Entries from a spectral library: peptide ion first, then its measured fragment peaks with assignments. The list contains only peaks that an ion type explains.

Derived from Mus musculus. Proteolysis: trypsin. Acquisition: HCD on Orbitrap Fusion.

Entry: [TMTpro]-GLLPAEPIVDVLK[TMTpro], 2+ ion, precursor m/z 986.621
169.098=4.76 int. PA; 183.150=8.59 int. LP-CO
211.145=10.11 int. LP; 227.104=6.04 int. EP
298.141=12.26 int. PAE; 305.216=13.95 whole tag
362.238=25.00 b1; 425.242=13.00 int. PIVD
447.328=22.34 a2; 451.323=57.99 y1
475.324=82.30 b2; 560.414=18.36 a3
564.409=30.15 y2; 588.408=100.00 b3
663.477=24.52 y3; 756.496=9.66 b5
778.504=18.38 y4; 877.576=17.32 y5
885.542=33.24 b6; 1087.710=30.15 y7
1309.778=8.10 b10; 1310.779=10.84 b10 isotope
1384.846=20.52 y10; 1385.848=23.02 y10 isotope
Confidence in the match: high